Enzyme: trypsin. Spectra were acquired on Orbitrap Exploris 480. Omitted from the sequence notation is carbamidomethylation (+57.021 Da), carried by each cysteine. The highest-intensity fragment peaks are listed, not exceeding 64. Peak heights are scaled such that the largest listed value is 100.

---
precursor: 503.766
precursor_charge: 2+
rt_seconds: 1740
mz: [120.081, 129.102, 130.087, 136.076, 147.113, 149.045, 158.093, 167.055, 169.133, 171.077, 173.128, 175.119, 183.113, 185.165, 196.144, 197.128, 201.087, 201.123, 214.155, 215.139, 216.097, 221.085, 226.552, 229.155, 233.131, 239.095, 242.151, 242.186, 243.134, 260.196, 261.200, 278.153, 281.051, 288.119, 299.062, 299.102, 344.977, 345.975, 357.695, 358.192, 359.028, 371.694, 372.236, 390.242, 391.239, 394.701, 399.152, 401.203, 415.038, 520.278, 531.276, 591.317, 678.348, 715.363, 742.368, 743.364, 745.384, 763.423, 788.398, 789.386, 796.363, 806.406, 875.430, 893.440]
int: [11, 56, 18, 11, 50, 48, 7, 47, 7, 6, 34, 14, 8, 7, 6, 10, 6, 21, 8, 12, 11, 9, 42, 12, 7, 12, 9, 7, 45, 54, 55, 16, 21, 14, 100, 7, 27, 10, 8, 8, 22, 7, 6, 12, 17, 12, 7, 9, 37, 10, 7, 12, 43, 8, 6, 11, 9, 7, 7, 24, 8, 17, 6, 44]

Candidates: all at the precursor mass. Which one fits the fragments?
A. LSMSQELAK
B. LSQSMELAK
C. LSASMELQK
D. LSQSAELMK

LSQSAELMK, listed as D. Tally of matched b and y ions: 5 for A, 7 for B, 4 for C and 9 for D.

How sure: 0.99
Fragment annotation: 129.102 [y(1)-H2O] | 130.087 [y(1)-NH3] | 147.113 [y(1)] | 173.128 [a(2)] | 183.113 [b(2)-H2O] | 201.123 [b(2)] | 278.153 [y(2)] | 288.119 [internal-SAE] | 391.239 [y(3)] | 394.701 [y(7)-H2O++] | 401.203 [internal-SAEL] | 520.278 [y(4)] | 591.317 [y(5)] | 678.348 [y(6)] | 788.398 [y(7)-H2O] | 789.386 [y(7)-NH3] | 806.406 [y(7)] | 875.430 [y(8)-H2O] | 893.440 [y(8)]